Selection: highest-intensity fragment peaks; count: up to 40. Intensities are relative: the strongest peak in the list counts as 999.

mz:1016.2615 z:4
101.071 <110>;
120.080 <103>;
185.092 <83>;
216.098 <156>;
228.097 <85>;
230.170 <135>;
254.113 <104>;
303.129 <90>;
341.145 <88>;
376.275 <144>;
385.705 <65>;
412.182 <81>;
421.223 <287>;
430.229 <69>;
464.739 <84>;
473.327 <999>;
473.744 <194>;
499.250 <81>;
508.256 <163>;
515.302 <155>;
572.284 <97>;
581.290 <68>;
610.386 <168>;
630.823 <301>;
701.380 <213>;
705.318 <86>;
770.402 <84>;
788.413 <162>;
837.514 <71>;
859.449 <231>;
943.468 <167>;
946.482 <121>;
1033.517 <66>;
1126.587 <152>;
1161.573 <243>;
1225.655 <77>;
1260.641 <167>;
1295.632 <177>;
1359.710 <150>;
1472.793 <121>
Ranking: {"(tmt)-DGLWSASSQVVLPSSSAFQGPDDYLVC(cam)EVQHPK(tmt)": "99%"}
Chemical formula: C175[13C]8H279N43[15N]2O57S | Calculated mass: 4061.0246 Da | Precursor mass error: -1.9 ppm | Share of listed intensity explained: 70% | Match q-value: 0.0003 | Stretches of unproven order: D1-L3, P13-Q19, G20-L25, C27-E28, V29-Q30
Marked peaks:
101.071 imm(Q)
120.080 imm(F)
185.092 PS internal
216.098 SQ internal
230.170 whole tag
303.129 SSQ internal
376.275 y1
473.327 y2
515.302 b3
610.386 y3
701.380 b4
770.402 b5-H2O
788.413 b5
837.514 y5
859.449 b6
943.468 y14++
946.482 b7
1033.517 b8
1126.587 y7
1161.573 b9
1225.655 y8
1260.641 b10
1295.632 y21++
1359.710 b11
1472.793 b12

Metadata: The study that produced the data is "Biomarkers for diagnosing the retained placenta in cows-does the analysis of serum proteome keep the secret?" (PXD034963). Derived from Bos taurus. Conditions of this sample: material: serum; time: 12-24 h after calving; mixed groups: retained placenta and physiologic puerperium samples plus pooled internal standard. Protease: trypsin. Acquisition instrument: Q Exactive.